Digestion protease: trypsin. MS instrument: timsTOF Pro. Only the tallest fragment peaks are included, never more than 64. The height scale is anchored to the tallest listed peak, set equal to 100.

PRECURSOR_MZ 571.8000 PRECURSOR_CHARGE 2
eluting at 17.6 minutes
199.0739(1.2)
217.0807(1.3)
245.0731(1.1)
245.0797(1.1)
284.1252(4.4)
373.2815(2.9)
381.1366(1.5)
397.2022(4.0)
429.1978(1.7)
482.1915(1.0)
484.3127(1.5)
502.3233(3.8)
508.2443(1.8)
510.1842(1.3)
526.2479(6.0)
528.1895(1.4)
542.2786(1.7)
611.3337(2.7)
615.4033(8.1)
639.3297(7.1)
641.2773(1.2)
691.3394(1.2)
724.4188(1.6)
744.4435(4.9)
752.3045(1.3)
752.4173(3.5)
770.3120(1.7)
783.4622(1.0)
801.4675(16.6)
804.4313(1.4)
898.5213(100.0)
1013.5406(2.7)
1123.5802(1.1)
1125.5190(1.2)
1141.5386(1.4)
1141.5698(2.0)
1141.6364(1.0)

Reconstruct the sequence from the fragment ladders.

Precursor m/z = 571.8000, charge = 2+, neutral mass = 1141.585 Da.

y ladder as read from the C-terminus, with water plus a proton (19.018) as the base:
y ion 373.2815: +354.2637 = a gap, not read here
y ion 502.3233: +129.0418 = E
y ion 615.4033: +113.0800 = L/I
y ion 744.4435: +129.0402 = E
y ion 801.4675: +57.0240 = G
y ion 898.5213: +97.0538 = P
y ion 1013.5406: +115.0193 = D
From the final y ion to the whole peptide (MH+): 129.05 = E

In the b series, reading runs from the N-terminus and begins at a proton (1.007):
b2 245.0797: +244.0724 = possibly D + E, or M(+15.99) + P (order not shown)
b ion 528.1895: +283.1098 = a gap, not read here
b ion 641.2773: +113.0878 = L/I
b ion 770.3120: +129.0347 = E
From the last b ion to the whole peptide (MH+, less water): 354.27 = a gap, not read here

Combined: EDPGELE<354.2637>. These steps give only the mass of each gap. Read L as L or I.

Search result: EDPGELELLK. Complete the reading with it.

The gap of 354.2637 is LLK, calculated 354.263.
Peptide mass: 1141.587 Da (calculated).

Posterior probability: 0.99
Annotated peaks:
- y3, 373.2815
- y4, 502.3233
- y5, 615.4033
- y6, 744.4435
- y7, 801.4675
- y8, 898.5213
- y9, 1013.5406
- b2, 245.0797
- b5, 528.1895
- b6, 641.2773
- b7, 770.3120
- y4-H2O, 484.3127
- y7-H2O, 783.4622
- b4-H2O, 381.1366
- b5-H2O, 510.1842
- b7-H2O, 752.3045
- a2, 217.0807
- int PGE, 284.1252
- int GELE, 429.1978
- int PGELE, 526.2479
- int PGELEL, 639.3297